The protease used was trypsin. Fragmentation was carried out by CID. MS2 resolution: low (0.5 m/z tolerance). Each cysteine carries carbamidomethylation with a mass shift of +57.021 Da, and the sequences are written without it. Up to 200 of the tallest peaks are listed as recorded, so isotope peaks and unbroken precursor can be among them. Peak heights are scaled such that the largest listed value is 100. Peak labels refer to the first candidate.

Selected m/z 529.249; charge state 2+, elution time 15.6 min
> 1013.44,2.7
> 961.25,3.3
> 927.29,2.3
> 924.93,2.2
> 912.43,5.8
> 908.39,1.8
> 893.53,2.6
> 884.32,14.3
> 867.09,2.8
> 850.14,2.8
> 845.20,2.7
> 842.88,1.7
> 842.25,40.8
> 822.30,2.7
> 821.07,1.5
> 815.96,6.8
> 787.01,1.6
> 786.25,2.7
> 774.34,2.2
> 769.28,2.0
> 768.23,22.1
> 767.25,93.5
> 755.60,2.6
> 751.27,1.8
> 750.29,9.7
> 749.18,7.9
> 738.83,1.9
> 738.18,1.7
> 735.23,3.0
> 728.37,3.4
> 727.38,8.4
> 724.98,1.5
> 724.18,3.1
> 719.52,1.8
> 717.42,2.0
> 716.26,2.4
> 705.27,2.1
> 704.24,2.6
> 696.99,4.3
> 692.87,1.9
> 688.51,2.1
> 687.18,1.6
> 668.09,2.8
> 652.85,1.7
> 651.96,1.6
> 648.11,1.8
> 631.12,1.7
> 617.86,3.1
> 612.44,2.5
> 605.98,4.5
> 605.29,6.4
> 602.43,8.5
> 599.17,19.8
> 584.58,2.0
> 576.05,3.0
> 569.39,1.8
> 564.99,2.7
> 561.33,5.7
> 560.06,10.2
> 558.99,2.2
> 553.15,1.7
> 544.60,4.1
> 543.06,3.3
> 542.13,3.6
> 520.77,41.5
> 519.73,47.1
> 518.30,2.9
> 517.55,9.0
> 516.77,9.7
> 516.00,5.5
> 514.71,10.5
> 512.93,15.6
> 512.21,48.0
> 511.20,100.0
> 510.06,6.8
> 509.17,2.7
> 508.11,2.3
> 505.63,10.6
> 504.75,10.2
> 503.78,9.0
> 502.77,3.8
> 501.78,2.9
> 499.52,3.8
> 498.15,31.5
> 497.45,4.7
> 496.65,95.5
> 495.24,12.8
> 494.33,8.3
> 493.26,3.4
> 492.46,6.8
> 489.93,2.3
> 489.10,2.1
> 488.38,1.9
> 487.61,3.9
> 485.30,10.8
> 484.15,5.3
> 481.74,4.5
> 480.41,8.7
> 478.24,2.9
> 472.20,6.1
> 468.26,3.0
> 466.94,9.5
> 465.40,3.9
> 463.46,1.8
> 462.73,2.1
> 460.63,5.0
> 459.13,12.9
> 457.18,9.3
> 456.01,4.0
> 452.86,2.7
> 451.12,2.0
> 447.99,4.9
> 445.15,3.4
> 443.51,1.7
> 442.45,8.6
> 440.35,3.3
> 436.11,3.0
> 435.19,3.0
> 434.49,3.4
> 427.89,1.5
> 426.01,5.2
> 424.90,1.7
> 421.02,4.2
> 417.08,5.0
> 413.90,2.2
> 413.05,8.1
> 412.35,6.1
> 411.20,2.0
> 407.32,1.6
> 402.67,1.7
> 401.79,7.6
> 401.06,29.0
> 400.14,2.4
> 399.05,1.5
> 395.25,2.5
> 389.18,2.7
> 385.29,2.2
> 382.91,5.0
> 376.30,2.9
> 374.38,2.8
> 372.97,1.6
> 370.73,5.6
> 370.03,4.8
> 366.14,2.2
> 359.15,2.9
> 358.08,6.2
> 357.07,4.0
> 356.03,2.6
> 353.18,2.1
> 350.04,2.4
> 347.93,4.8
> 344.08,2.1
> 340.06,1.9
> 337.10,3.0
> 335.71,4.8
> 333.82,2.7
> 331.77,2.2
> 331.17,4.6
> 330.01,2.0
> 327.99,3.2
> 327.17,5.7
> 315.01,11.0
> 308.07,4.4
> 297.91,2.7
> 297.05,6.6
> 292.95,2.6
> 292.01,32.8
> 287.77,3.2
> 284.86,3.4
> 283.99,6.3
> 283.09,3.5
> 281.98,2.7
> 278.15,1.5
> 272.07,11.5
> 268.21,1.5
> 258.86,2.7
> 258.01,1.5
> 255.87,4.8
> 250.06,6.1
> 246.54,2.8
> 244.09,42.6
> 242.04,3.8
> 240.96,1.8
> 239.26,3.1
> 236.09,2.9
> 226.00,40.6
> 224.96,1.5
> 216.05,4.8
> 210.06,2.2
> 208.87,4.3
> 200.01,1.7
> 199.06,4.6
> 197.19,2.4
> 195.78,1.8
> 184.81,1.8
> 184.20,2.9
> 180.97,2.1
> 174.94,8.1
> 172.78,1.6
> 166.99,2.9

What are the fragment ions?
174.94 → y1 +R
272.07 → y2 +P
401.06 → y3 +E
498.15 → y4 +P
599.17 → y5 +T
727.38 → y6 +Q
842.25 → y7 +D
216.05 → b2 +SQ
459.13 → b4 +DQ
560.06 → b5 +T
786.25 → b7 +PE
542.13 → b5-H2O
728.37 → y6 iso1

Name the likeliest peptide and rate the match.
SQDQTPEPR
Certainty: 0.99
Next best: -